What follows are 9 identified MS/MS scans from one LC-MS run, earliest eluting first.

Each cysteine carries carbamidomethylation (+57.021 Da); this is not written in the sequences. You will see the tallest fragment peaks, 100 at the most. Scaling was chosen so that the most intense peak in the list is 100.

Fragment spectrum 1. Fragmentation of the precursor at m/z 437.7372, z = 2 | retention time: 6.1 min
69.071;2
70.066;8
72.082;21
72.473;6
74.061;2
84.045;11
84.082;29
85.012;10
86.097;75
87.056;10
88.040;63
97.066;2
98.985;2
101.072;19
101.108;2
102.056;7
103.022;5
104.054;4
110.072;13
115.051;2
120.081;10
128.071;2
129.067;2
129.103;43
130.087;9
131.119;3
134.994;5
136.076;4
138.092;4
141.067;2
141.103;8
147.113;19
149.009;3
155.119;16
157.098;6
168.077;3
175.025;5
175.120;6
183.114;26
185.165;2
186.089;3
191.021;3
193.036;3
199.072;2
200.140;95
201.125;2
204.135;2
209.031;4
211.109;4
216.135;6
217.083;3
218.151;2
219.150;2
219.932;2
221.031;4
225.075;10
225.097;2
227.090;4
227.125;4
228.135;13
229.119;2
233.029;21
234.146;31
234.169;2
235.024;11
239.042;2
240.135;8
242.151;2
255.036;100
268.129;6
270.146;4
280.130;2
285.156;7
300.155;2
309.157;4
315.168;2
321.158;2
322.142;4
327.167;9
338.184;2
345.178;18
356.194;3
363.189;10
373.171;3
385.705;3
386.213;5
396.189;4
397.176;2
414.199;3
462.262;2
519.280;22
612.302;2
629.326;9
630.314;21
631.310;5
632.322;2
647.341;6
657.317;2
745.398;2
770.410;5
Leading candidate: NLQGVESK, confident, 99%
Mods: none
Assignments: immonium V = 72.082; immonium E-H2O = 84.045; immonium K-NH3 = 84.082; immonium L/I = 86.097; a1 = 87.056; immonium Q = 101.072; immonium K = 101.108; immonium E = 102.056; y1-H2O = 129.103; y1-NH3 = 130.087; y1 = 147.113; a2 = 200.140; b2-NH3 = 211.109; y2-H2O = 216.135; b2 = 228.135; y2 = 234.146; QGV internal = 285.156; y6-H2O 2+ = 315.168; b3-H2O = 338.184; y3-H2O = 345.178; b3 = 356.194; y3 = 363.189; GVES internal = 373.171; b4-NH3 = 396.189; QGVE internal = 414.199; y4 = 462.262; y5 = 519.280; y6-H2O = 629.326; y6-NH3 = 630.314; y6 = 647.341

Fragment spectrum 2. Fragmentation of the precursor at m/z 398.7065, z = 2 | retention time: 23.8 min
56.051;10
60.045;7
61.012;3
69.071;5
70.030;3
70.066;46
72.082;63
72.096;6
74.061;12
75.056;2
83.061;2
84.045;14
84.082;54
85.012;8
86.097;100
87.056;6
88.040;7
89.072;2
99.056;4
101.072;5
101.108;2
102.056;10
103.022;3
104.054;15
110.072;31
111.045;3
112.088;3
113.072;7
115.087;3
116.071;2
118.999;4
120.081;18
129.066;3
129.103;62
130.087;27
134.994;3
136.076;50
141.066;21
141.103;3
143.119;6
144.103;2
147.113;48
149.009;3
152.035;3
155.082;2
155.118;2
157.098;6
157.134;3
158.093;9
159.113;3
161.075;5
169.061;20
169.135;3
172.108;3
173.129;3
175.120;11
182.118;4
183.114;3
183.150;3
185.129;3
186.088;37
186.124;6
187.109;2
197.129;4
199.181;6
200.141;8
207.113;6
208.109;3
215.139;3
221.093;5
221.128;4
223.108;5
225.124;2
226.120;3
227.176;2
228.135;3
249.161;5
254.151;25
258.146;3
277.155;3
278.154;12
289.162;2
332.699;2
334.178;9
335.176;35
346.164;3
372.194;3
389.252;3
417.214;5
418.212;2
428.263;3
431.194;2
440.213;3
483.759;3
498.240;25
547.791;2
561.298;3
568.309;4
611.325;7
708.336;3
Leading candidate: ANIYGMK, confident, 98%
Mods: none
Assignments: immonium K-NH3 = 84.082; immonium L/I = 86.097; immonium N = 87.056; immonium K = 101.108; immonium M = 104.054; y1-H2O = 129.103; y1-NH3 = 130.087; immonium Y = 136.076; y1 = 147.113; a2 = 158.093; b2-NH3 = 169.061; b2 = 186.088; y2 = 278.154; IYG internal = 334.178; y3 = 335.176; y4 = 498.240; y5 = 611.325; y6-NH3 = 708.336

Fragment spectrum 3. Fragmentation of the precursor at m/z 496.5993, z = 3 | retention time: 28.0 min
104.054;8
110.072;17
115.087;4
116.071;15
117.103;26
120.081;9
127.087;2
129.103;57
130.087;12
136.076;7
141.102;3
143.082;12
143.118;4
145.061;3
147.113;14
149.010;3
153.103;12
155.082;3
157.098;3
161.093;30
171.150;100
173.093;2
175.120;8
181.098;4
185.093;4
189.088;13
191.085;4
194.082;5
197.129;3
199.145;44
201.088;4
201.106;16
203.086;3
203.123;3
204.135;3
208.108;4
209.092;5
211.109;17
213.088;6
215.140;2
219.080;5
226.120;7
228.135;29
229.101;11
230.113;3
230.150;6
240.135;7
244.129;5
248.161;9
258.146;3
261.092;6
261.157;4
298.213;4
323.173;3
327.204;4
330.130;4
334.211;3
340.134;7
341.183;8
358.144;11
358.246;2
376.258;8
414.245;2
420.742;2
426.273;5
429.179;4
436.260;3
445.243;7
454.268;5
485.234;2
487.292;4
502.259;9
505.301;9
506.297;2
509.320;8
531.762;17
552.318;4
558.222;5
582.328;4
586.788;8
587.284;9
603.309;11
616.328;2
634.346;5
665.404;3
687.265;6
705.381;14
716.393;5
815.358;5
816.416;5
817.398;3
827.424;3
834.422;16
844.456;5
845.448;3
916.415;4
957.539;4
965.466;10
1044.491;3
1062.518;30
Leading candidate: VVVQPMEAEEKTK, confident, 99%
Mods: none
Assignments: immonium M = 104.054; y2-NH3 2+ = 116.071; y1-H2O = 129.103; y1-NH3 = 130.087; y1 = 147.113; a2 = 171.150; EA-CO internal = 173.093; b2 = 199.145; EA internal = 201.088; PM-CO internal = 201.106; QP internal = 226.120; VQ internal = 228.135; PM internal = 229.101; y2-H2O = 230.150; EK-H2O internal = 240.135; y2 = 248.161; EK internal = 258.146; ME internal = 261.092; b3 = 298.213; VVQ internal = 327.204; EAE internal = 330.130; PME-H2O internal = 340.134; PME internal = 358.144; y3-H2O = 358.246; y3 = 376.258; b4 = 426.273; PMEA internal = 429.179; y4-H2O = 487.292; y4 = 505.301; b5-NH3 = 506.297; y9 2+ = 531.762; PMEAE internal = 558.222; y10-H2O 2+ = 586.788; y10-NH3 2+ = 587.284; y5-H2O = 616.328; y5 = 634.346; PMEAEE internal = 687.265; y6 = 705.381; y7-H2O = 816.416; y7-NH3 = 817.398; y7 = 834.422; y8 = 965.466; y9 = 1062.518

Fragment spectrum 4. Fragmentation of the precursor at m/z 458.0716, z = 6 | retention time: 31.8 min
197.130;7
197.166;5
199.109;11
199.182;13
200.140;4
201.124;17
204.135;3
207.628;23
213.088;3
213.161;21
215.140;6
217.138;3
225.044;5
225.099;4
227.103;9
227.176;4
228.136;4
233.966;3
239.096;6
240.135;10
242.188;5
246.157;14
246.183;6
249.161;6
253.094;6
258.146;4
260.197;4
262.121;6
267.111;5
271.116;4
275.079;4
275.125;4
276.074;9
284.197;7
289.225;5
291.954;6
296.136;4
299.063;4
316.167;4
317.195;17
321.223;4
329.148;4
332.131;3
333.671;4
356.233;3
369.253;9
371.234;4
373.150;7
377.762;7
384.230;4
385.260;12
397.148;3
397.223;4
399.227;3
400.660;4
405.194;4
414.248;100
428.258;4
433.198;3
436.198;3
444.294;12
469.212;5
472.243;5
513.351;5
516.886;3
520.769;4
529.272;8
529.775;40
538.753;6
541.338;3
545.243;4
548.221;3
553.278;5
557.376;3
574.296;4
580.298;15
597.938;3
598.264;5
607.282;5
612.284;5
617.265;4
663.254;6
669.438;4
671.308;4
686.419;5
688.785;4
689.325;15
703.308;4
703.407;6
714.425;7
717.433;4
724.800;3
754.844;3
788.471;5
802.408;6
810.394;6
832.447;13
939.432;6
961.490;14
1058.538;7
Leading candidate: KLKELGITAGSHSAHHHESGHDPAAR, probable, 90%
Mods: none
Assignments: y4 2+ = 207.628; PAA internal = 240.135; b2 = 242.188; y2 = 246.157; LGI internal = 284.197; HSA internal = 296.136; y3 = 317.195; y6 2+ = 333.671; LKE internal = 371.234; SGHD internal = 397.148; y4-NH3 = 397.223; y4 = 414.248; HSAH internal = 433.198; y5 = 529.272; y10 2+ = 538.753; y11 2+ = 607.282; b6 = 669.438; y14 2+ = 754.844; y8 = 810.394; y9 = 939.432

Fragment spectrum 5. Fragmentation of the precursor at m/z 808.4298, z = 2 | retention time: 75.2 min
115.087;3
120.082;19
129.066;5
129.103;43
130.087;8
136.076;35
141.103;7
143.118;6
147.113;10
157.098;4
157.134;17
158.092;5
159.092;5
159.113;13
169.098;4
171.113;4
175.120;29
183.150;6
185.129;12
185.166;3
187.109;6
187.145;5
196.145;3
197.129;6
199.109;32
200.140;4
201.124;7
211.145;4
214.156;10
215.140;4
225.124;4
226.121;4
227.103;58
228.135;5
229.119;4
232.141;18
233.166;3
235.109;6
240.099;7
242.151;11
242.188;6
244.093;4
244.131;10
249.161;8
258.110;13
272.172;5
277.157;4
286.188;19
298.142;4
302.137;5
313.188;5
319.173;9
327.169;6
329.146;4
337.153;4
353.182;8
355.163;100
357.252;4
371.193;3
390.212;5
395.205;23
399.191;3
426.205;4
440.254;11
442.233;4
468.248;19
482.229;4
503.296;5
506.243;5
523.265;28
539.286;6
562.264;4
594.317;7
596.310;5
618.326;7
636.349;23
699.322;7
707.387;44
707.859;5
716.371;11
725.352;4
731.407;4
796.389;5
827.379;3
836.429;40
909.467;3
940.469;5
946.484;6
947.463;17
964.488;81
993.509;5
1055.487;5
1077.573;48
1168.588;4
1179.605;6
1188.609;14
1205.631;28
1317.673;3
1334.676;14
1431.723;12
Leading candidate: LAPEQIQEAIQYGR, confident, 99%
Mods: none
Assignments: immonium Y = 136.076; AP-CO internal = 141.103; a2 = 157.134; y1-NH3 = 158.092; AP internal = 169.098; y1 = 175.120; b2 = 185.129; PE-CO internal = 199.109; QI-CO internal = 214.156; PE internal = 227.103; y2 = 232.141; EQ-H2O internal = 240.099; QI internal = 242.151; EQ internal = 258.110; APE internal = 298.142; AIQ internal = 313.188; QEA internal = 329.146; PEQ-H2O internal = 337.153; EQI-H2O internal = 353.182; PEQ internal = 355.163; EQI internal = 371.193; y3 = 395.205; IQEA internal = 442.233; PEQI internal = 468.248; y4-NH3 = 506.243; y4 = 523.265; b5 = 539.286; y10-H2O 2+ = 594.317; PEQIQ internal = 596.310; y5 = 636.349; y6 = 707.387; y12-NH3 2+ = 707.859; y12 2+ = 716.371; PEQIQE internal = 725.352; y7 = 836.429; b8 = 909.467; y8-H2O = 946.484; y8-NH3 = 947.463; y8 = 964.488; y9 = 1077.573; y10-NH3 = 1188.609; y10 = 1205.631; y11 = 1334.676; y12 = 1431.723

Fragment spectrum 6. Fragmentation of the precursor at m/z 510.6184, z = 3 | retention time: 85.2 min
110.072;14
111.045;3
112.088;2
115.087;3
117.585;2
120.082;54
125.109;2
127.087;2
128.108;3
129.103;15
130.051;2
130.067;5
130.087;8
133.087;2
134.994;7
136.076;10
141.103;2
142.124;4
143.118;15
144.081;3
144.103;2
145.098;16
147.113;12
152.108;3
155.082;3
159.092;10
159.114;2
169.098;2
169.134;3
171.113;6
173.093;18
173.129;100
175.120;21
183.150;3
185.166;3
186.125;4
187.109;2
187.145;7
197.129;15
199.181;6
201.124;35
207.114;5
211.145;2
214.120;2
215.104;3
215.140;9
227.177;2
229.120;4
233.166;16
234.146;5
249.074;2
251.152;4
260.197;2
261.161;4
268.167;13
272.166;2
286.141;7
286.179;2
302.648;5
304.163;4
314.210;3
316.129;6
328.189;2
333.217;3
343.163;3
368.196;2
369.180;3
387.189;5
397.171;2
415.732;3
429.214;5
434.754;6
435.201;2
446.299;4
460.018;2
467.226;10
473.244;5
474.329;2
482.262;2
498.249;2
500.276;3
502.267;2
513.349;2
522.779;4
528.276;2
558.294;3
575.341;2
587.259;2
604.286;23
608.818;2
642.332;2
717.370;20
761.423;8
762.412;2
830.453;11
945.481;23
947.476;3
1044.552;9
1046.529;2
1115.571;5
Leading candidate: SLLTAVDILHYER, confident, 99%
Mods: none
Assignments: immonium H = 110.072; immonium R-NH3 = 112.088; immonium Y = 136.076; AV-CO internal = 143.118; TA-CO internal = 145.098; TA-H2O internal = 155.082; AV internal = 171.113; TA internal = 173.093; a2 = 173.129; y1 = 175.120; VD-CO internal = 187.109; LT-CO internal = 187.145; LT-H2O internal = 197.129; LL-CO internal = 199.181; b2 = 201.124; VD internal = 215.104; LT internal = 215.140; LL internal = 227.177; DI internal = 229.120; LH internal = 251.152; LTA-H2O internal = 268.167; AVD internal = 286.141; LTA internal = 286.179; y4 2+ = 302.648; y2 = 304.163; b3 = 314.210; VDI internal = 328.189; TAVD internal = 387.189; y6 2+ = 415.732; y3 = 467.226; y7 2+ = 473.244; y8 2+ = 522.779; y9 2+ = 558.294; y4-NH3 = 587.259; y4 = 604.286; y10 2+ = 608.818; y5 = 717.370; y6 = 830.453; y7 = 945.481; y8 = 1044.552
Probable second peptide in the scan: FLWELVSK [z=2] - y1 = 147.113; y2 = 234.146; b2 = 261.161; y3 = 333.217; y4 = 446.299; y5 = 575.341; y6 = 761.423

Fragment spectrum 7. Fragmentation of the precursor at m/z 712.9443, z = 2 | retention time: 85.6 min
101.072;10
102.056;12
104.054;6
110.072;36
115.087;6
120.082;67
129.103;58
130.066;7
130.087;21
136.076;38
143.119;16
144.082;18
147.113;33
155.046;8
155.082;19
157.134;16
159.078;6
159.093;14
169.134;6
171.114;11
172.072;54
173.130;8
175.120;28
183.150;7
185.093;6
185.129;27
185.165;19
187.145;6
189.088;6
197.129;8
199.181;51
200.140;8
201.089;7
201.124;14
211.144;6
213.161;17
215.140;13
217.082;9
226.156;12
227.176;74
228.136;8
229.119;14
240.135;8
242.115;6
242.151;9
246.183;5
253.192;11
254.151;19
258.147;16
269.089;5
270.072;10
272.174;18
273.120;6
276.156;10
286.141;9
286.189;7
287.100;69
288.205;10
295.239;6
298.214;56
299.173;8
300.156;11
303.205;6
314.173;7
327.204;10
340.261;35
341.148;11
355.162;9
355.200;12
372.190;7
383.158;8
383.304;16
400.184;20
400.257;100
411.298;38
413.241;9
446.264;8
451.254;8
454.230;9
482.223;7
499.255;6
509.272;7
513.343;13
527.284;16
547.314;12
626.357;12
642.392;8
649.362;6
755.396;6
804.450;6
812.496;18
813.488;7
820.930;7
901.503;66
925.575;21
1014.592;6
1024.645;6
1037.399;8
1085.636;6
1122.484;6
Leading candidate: ILIAIPSGITAVEK, confident, 99%
Mods: none
Assignments: immonium E = 102.056; y1-H2O = 129.103; y1-NH3 = 130.087; y1 = 147.113; a2 = 199.181; b2 = 227.176; PSG internal = 242.115; y2-H2O = 258.147; y2 = 276.156; LIA internal = 298.214; AVE internal = 300.156; b3 = 340.261; IPSG internal = 355.200; a4 = 383.304; b4 = 411.298; y4 = 446.264; y9 2+ = 451.254; PSGITA internal = 527.284; y5 = 547.314; y8 = 804.450; y9 = 901.503; y10 = 1014.592
Probable second peptide in the scan: NGDLVLVAELPGVK [z=2] - b2 = 172.072; y2 = 246.183; b3 = 287.100; y3 = 303.205; b4 = 400.184; y4 = 400.257; b5 = 499.255; y5 = 513.343; y8 = 812.496; y9 = 925.575; y10 = 1024.645

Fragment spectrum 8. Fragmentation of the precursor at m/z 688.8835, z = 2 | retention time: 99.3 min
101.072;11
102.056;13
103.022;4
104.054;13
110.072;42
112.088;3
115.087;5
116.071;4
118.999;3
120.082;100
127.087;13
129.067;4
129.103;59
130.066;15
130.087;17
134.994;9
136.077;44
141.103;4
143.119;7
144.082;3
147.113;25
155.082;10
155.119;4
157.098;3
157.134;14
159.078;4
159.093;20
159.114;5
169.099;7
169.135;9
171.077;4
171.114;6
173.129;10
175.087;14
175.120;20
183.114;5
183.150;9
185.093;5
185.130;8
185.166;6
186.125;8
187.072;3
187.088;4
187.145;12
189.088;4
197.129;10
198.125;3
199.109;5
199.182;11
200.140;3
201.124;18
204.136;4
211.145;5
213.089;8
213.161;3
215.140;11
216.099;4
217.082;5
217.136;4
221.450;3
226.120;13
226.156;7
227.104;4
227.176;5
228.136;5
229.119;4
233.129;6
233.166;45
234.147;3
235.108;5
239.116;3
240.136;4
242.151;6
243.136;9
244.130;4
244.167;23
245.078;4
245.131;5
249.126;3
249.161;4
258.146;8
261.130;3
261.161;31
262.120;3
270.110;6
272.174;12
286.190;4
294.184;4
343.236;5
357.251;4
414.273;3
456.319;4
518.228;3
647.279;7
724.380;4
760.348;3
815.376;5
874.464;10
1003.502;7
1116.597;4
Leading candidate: LFLETMADVLPK, confident, 99%
Mods: none
Assignments: immonium E = 102.056; immonium M = 104.054; immonium F = 120.082; y1-H2O = 129.103; y1-NH3 = 130.087; y1 = 147.113; y2-H2O = 226.156; a2 = 233.166; y2 = 244.167; b2 = 261.161; y3 = 357.251; y4 = 456.319; y8 = 874.464; y9 = 1003.502; y10 = 1116.597

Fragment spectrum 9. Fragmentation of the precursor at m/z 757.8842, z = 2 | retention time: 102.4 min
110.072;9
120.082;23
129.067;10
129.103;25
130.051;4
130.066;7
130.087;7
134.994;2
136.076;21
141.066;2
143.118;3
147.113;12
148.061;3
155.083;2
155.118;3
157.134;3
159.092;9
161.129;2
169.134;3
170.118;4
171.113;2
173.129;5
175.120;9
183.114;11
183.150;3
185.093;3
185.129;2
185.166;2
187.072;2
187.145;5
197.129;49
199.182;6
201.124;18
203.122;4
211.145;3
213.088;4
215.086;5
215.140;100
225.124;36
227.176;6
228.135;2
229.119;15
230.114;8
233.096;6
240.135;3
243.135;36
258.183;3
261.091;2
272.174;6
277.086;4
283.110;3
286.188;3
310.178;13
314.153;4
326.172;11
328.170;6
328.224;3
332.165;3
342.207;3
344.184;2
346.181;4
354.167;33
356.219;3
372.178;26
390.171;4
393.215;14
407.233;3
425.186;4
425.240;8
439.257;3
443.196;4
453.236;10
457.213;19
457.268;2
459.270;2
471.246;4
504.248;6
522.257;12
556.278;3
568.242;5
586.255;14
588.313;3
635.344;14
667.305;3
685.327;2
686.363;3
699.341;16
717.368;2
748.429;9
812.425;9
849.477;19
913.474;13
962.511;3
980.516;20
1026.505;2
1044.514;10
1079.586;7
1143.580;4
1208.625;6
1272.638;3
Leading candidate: EIEVMTLLEM[Oxidation]YK, confident, 99%
Mods: oxidation on M10
Assignments: y1-H2O = 129.103; y1-NH3 = 130.087; immonium Y = 136.076; y1 = 147.113; LL-CO internal = 199.182; EV-CO internal = 201.124; MT-H2O internal = 215.086; a2 = 215.140; b2-H2O = 225.124; LL internal = 227.176; EV internal = 229.119; MT internal = 233.096; b2 = 243.135; EM[Oxidation] internal = 277.086; y2 = 310.178; VMT-H2O internal = 314.153; MTL-H2O internal = 328.170; TLL internal = 328.224; VMT internal = 332.165; a3 = 344.184; MTL internal = 346.181; b3-H2O = 354.167; LLE internal = 356.219; b3 = 372.178; LEM[Oxidation] internal = 390.171; y3-CH4SO = 393.215; b4-H2O = 453.236; y3 = 457.213; TLLE internal = 457.268; b4 = 471.246; y4-CH4SO = 522.257; y4-H2O = 568.242; y4 = 586.255; y5-CH4SO = 635.344; b6-H2O = 685.327; y5 = 699.341; y6-CH4SO = 748.429; y6 = 812.425; y7-CH4SO = 849.477; y7 = 913.474; y8-CH4SO = 980.516; y8-H2O = 1026.505; y8 = 1044.514; y9-CH4SO = 1079.586; y9 = 1143.580; y10-CH4SO = 1208.625; y10 = 1272.638

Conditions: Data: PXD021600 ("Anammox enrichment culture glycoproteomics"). Species in the dataset: Candidatus Kuenenia stuttgartensis and Candidatus Brocadia sapporoensis. The study characterises the surface-layer protein glycosylation of anammox bacteria, mainly Ca. Kuenenia stuttgartiensis, using a new untargeted glycoproteomics approach that bins glycan masses from high-resolution shotgun proteomics data. Enrichment culture biomass and a gel-isolated putative surface-layer protein of Ca. Brocadia sapporoensis were analysed. Sample details: material: enrichment culture biomass. Digestion was done with trypsin. Note that the data were acquired on Q Exactive with HCD fragmentation.